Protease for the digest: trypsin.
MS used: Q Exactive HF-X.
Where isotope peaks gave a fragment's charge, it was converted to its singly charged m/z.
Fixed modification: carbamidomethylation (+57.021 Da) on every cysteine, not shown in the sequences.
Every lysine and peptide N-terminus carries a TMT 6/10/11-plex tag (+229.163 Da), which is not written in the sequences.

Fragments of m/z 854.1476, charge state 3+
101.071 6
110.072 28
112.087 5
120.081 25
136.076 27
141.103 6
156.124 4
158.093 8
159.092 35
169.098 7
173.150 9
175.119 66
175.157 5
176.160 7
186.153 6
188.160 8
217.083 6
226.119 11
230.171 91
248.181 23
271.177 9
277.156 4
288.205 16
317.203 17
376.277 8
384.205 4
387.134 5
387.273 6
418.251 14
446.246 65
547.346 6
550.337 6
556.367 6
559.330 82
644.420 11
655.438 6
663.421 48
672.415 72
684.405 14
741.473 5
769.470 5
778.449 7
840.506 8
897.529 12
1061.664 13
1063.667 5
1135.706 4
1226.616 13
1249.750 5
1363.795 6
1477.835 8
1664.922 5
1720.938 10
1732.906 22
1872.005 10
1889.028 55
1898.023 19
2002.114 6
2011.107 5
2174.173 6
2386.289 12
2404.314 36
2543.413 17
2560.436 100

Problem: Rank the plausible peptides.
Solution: SELLPAGWNNNKDLYVLR, almost certain, 99%

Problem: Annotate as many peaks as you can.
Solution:
m/z 112.09: imm R-NH3
m/z 136.08: imm Y
m/z 141.10: internal PA-CO
m/z 158.09: y1-NH3
m/z 159.09: imm W
m/z 169.10: internal PA
m/z 175.12: y1
m/z 226.12: internal PAG
m/z 230.17: cleaved tag
m/z 271.18: y2-NH3
m/z 277.16: internal LY
m/z 288.21: y2
m/z 317.20: b1
m/z 387.27: y3
m/z 418.25: a2
m/z 446.25: b2
m/z 550.34: y4
m/z 559.33: b3
m/z 644.42: a4
m/z 663.42: y5
m/z 672.42: b4
m/z 741.47: a5
m/z 769.47: b5
m/z 778.45: y6
m/z 840.51: b6
m/z 897.53: b7
m/z 1135.71: y7
m/z 1249.75: y8
m/z 1363.80: y9
m/z 1477.84: y10
m/z 1720.94: y12
m/z 1872.01: y14-NH3
m/z 1889.03: y14
m/z 1898.02: b13
m/z 2002.11: y15
m/z 2011.11: b14
m/z 2174.17: b15
m/z 2560.44: p

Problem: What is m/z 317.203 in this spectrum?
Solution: The peak at m/z 317.203 belongs to b1, i.e. the first residue (S), charge 1+.

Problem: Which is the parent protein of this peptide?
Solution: Proteasome inhibitor PI31 subunit (PSMF1, Q92530), residues 51 to 68.

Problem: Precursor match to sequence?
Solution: Using the theoretical m/z of 854.1478, one obtains an error of -0.2 ppm.

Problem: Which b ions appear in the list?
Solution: b1, b2, b3, b4, b5, b6, b7, b13, b14 and b15.